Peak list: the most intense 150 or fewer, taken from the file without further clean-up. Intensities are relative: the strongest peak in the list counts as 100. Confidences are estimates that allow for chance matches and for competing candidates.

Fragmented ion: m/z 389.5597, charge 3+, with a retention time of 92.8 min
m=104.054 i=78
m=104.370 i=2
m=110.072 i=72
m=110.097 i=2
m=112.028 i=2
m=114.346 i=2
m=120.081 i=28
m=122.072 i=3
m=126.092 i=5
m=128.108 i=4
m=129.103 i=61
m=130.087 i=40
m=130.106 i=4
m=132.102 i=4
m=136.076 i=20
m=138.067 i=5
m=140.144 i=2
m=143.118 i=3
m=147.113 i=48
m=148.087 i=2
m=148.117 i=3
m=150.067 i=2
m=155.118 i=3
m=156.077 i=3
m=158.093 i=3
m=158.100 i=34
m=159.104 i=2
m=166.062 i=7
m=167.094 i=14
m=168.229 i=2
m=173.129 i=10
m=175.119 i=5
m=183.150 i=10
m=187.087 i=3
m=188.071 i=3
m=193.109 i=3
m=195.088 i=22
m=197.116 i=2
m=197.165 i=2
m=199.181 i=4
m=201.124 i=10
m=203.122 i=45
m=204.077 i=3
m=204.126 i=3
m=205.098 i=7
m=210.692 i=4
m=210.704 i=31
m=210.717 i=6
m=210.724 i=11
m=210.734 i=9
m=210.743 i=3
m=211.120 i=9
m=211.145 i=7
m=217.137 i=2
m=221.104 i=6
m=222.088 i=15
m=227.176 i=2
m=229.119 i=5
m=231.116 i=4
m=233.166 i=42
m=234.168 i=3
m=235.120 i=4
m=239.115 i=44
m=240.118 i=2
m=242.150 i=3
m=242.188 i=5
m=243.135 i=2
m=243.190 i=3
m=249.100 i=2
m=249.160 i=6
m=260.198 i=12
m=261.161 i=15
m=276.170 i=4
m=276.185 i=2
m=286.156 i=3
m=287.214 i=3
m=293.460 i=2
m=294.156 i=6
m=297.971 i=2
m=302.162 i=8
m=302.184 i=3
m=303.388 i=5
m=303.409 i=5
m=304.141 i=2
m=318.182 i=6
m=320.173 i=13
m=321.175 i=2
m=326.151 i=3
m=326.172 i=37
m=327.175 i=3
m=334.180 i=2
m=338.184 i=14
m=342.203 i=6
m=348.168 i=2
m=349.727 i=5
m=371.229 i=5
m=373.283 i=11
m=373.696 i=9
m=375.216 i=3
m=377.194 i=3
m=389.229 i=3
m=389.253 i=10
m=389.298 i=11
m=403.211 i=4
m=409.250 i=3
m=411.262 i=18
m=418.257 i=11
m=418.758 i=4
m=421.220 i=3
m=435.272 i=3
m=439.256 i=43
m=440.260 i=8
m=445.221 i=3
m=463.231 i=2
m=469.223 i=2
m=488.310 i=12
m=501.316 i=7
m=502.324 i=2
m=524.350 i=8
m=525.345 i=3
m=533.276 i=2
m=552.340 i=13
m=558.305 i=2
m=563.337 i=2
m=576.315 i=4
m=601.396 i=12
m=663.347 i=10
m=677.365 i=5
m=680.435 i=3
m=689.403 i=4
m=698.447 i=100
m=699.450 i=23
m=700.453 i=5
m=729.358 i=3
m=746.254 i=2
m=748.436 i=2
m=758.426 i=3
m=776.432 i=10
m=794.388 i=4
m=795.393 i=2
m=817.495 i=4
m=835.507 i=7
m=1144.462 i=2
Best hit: MVTHPLDLIK
ID confidence: probable
Error: +3.7 ppm
Backbone bonds with an ion: 8 of 9
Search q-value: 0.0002
Measured neutral mass: 1165.657 Da
Order taken from the database: M1-V2
Peak assignments:
147.11  y1
260.20  y2
373.28  y3
488.31  y4
601.40  y5
698.45  y6
349.73  y6++
835.51  y7
418.26  y7++
231.12  b2
469.22  b4
794.39  b7
129.10  y1-H2O
130.09  y1-NH3
242.19  y2-H2O
680.44  y6-H2O
817.50  y7-H2O
409.25  y7-H2O++
203.12  a2
320.17  internal-VTH-H2O
326.17  internal-PLD
338.18  internal-VTH
342.20  internal-LDL
439.26  internal-PLDL
463.23  internal-HPLD
552.34  internal-PLDLI
104.05  Imm-M
110.07  Imm-H
130.11  y1-H2O 13C
148.12  y1 13C
204.13  a2 13C
321.18  internal-VTH-H2O 13C
327.18  internal-PLD 13C
418.76  y7++ 13C
440.26  internal-PLDL 13C
699.45  y6 13C
700.45  y6 13C2
795.39  b7 13C

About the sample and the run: Species of origin: Drosophila melanogaster. Proteolysis was carried out with trypsin. Note that fragmentation was by HCD.